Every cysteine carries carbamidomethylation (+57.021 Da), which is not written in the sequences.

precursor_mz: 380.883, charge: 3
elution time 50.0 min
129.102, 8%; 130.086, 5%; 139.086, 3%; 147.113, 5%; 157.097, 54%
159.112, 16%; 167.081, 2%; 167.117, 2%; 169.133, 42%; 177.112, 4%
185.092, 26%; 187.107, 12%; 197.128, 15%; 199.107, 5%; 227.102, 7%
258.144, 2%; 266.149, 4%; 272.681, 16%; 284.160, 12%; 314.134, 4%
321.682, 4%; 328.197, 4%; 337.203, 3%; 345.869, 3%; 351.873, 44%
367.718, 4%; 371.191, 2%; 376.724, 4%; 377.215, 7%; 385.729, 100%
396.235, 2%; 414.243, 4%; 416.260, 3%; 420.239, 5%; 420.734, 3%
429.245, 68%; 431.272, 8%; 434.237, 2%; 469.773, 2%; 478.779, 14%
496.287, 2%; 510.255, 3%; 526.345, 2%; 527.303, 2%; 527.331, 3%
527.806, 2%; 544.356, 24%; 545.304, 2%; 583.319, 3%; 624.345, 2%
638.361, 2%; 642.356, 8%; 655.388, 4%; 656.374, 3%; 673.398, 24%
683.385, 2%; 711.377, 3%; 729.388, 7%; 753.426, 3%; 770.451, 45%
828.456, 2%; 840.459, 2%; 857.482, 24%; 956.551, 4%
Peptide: SPVSPELRQK - secure
Modifications: none
Calculated monoisotopic mass: 1139.6299 Da
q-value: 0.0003
Ion assignments:
* 385.729 = y6 2+
* 429.245 = y7 2+
* 157.097 = a2
* 770.451 = y6
* 351.873 = y9 3+
* 169.133 = internal PV-CO
* 185.092 = b2
* 673.398 = y5
* 857.482 = y7
* 544.356 = y4
* 159.112 = internal VS-CO
* 272.681 = y4 2+
* 197.128 = internal PV
* 478.779 = y8 2+
* 284.160 = b3
* 187.107 = internal VS
* 129.102 = y1-H2O
* 431.272 = y3
* 227.102 = internal PE
* 377.215 = y6-NH3 2+
* 420.239 = y7-H2O 2+
* 147.113 = y1
* 130.086 = y1-NH3
* 199.107 = internal PE-CO
* 314.134 = internal SPE
* 266.149 = b3-H2O
* 376.724 = y6-H2O 2+
* 956.551 = y8
* 655.388 = y5-H2O
* 414.243 = y3-NH3
* 328.197 = y5-H2O 2+
* 420.734 = y7-NH3 2+
* 510.255 = internal PVSPE
* 656.374 = y5-NH3
* 753.426 = y6-NH3
* 527.331 = y4-NH3
* 337.203 = y5 2+
* 469.773 = y8-H2O 2+
* 527.806 = y9 2+ isotope
* 371.191 = b4
* 527.303 = y9 2+
* 840.459 = y7-NH3
* 496.287 = internal PELR
* 624.345 = internal PELRQ
* 258.144 = y2-NH3
* 167.081 = b2-H2O
* 526.345 = y4-H2O

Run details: The digesting enzyme was trypsin. Fragmentation: HCD; instrument: Orbitrap Exploris 480.